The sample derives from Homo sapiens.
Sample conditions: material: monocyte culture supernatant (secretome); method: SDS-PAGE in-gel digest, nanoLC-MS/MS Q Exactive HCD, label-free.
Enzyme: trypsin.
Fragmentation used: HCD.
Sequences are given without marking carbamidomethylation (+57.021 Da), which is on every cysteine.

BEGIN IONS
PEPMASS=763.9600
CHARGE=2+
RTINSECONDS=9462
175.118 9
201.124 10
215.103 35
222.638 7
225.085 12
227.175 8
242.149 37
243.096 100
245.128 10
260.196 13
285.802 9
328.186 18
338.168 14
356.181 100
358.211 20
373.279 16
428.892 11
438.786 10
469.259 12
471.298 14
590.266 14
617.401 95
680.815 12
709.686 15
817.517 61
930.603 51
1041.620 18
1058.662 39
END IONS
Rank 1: [Acetyl]-EALLQISIPFLLK
Estimated confidence: 0.99
Modifications: acetylation on the N-terminus | Elemental formula: C74H123N15O19 | Calculated monoisotopic mass: 1525.9120 Da | Error: -4.3 ppm | Organism: Homo sapiens | Observed mass: 1525.905 Da
Identified fragments:
201.124	internal IS
215.103	a2
225.085	b2-H2O
227.175	internal LL
242.149	internal LQ
243.096	b2
245.128	internal PF
260.196	y2
328.186	a3
338.168	b3-H2O
356.181	b3
358.211	internal IPF
373.279	y3
469.259	b4
471.298	internal IPFL
617.401	y5
817.517	y7
930.603	y8
1041.620	y9-NH3
1058.662	y9